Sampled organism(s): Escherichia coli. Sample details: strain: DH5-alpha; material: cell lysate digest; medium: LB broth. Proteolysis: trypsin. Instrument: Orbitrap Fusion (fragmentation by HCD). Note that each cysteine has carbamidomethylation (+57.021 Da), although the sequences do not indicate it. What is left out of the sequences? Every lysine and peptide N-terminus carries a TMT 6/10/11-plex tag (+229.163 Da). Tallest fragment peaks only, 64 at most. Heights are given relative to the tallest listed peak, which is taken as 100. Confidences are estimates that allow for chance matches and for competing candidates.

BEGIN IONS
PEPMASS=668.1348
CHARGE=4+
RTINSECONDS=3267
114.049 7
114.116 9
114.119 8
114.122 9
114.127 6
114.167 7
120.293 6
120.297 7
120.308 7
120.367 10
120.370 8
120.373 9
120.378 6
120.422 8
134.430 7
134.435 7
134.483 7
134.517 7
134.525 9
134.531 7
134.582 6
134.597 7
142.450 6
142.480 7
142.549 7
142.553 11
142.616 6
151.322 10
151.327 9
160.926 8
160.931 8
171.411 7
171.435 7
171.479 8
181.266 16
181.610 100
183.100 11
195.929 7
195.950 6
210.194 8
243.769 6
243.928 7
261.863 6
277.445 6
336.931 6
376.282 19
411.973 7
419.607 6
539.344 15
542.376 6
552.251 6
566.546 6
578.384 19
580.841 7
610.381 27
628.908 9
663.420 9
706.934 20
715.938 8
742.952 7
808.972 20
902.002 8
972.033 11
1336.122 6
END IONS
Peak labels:
y1 376.28
y2 539.34
b7++ 578.38
y3 610.38
b8++ 628.91
b9-H2O++ 663.42
b10-H2O++ 706.93
b10++ 715.94
b11-NH3++ 742.95
b12++ 808.97
b14++ 902.00
b16-H2O++ 972.03
Potential peptides: {"LKELAAATSSADEGASVAYK": "90%"}
PTMs: only the fixed ones
Elemental formula: C109[13C]12H200N25[15N]3O38
Calculated monoisotopic mass: 2668.4892 Da
Mass error: +7.8 ppm
Backbone bonds with an ion: 8 of 19
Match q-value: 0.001
Protein match: UPF0381 protein YiiS (yiiS, P32162)
Protein positions: 47-66
Taxon: Escherichia coli
Measured neutral mass: 2668.510 Da